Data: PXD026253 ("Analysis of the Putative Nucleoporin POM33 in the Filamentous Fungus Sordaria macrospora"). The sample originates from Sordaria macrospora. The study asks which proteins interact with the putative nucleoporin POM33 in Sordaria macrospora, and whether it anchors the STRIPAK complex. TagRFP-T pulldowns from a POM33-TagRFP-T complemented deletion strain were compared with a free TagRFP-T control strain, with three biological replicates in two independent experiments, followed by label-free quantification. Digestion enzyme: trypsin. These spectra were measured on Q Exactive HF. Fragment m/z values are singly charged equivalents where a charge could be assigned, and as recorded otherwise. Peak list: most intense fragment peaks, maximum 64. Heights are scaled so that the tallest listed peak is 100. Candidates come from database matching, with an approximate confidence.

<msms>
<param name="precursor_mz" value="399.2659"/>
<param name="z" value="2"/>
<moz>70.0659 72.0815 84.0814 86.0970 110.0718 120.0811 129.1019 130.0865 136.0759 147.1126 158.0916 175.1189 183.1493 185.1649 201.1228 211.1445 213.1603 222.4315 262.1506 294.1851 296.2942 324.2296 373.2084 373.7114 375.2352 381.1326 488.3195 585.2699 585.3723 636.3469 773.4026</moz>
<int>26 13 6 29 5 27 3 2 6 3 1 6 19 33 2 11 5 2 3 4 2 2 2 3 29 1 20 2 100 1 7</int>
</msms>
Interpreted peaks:
y1: 175.12
y2: 262.15
y3: 375.24
y4: 488.32
y5: 585.37
b2: 213.16
y1-17: 158.09
a2: 185.16
int(PL-28): 183.15
int(LS): 201.12
int(PL): 211.14
int(PLL): 324.23
immonium P: 70.07
immonium V: 72.08
immonium L/I: 86.10
Possible sequences:
1. LVPLLSR (0.99)
Mods: none
Elemental formula: C37H68N10O9
Matched intensity: 80%
Backbone bonds with an ion: 5 of 6
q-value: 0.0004
Precursor neutral mass: 796.517 Da